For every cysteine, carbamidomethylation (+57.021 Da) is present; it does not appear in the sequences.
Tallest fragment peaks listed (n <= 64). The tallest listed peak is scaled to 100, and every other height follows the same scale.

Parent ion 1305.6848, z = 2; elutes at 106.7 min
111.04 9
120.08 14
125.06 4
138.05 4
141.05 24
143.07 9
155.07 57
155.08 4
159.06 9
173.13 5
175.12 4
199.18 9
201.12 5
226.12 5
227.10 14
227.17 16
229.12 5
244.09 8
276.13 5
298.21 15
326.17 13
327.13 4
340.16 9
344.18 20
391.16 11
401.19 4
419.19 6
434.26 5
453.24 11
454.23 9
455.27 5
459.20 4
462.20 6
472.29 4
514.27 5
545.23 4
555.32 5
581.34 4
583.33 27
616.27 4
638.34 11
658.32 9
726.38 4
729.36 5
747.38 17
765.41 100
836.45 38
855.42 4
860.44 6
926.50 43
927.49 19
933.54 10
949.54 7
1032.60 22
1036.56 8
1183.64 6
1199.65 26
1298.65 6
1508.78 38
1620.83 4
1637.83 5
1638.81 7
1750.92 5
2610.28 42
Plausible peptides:
1. IIAFQDTAIEPIDFSIAPSFSISK, high
Modified residues: none
Mass error: -3.0 ppm
Intensity explained: 43%
Backbone bonds with an ion: 14 of 23
From protein: acetyl-CoA C-acetyltransferase (LOC726218, A0A7M7MX98)
Neutral mass: 2609.355 Da
Identified fragments:
120.08: imm. F
199.18: a2
227.17: b2
298.21: b3
326.17: internal PID
391.16: internal FQD
419.19: internal PSFS
434.26: y4
462.20: internal AFQD
555.32: b5-H2O
581.34: y5
765.41: y7
836.45: y8
860.44: b8
949.54: y9
1036.56: y10
1183.64: y11
1199.65: b11
1298.65: y12
1508.78: y14
1620.83: y15-NH3
1637.83: y15
1750.92: y16

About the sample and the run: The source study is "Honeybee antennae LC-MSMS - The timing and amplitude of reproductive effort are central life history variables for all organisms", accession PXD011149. The sample derives from Apis mellifera. The protease used was trypsin. Tandem mass spectra were obtained on Q Exactive.